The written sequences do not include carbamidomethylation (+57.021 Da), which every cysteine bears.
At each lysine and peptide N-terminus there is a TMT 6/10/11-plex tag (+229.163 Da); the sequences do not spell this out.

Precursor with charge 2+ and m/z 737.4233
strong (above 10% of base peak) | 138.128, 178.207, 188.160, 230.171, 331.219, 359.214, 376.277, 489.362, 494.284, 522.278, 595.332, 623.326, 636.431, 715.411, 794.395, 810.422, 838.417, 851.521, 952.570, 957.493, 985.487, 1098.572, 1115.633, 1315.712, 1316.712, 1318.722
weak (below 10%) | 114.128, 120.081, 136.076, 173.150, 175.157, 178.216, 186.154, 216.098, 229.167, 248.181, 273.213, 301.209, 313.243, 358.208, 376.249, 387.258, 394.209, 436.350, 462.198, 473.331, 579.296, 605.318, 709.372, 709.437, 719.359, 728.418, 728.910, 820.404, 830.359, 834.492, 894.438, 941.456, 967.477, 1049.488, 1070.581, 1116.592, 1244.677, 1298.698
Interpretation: EYTNTFLK
Conf.: secure, 99%
Molecular formula: C63[13C]8H110N12[15N]2O19
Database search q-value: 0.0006
Source protein: Coagulation factor IX (F9, Q6SA95)
Taxon: Felis catus
Ions assigned: 376.277 is y1, 489.362 is y2, 636.431 is y3, 851.521 is y5, 952.570 is y6, 1115.633 is y7, 359.214 is b1, 522.278 is b2, 623.326 is b3, 838.417 is b5, 985.487 is b6, 1098.572 is b7, 834.492 is y5-NH3, 605.318 is b3-H2O, 719.359 is b4-H2O, 820.404 is b5-H2O, 967.477 is b6-H2O, 331.219 is a1, 494.284 is a2, 595.332 is a3, 810.422 is a5, 957.493 is a6, 1070.581 is a7, 728.418 is p-H2O++, 728.910 is p-NH3++, 216.098 is internal-TN, 120.081 is immonium F, 136.076 is immonium Y, 230.171 is intact tag

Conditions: The sample material stems from Felis catus. The study sought serum protein biomarkers for early detection of chronic kidney disease in domestic cats. Serum from cats with chronic kidney disease and healthy control cats was profiled by shotgun proteomics in two independent cohorts. Proteolysis was carried out with trypsin. Spectrometer: Orbitrap Fusion Lumos.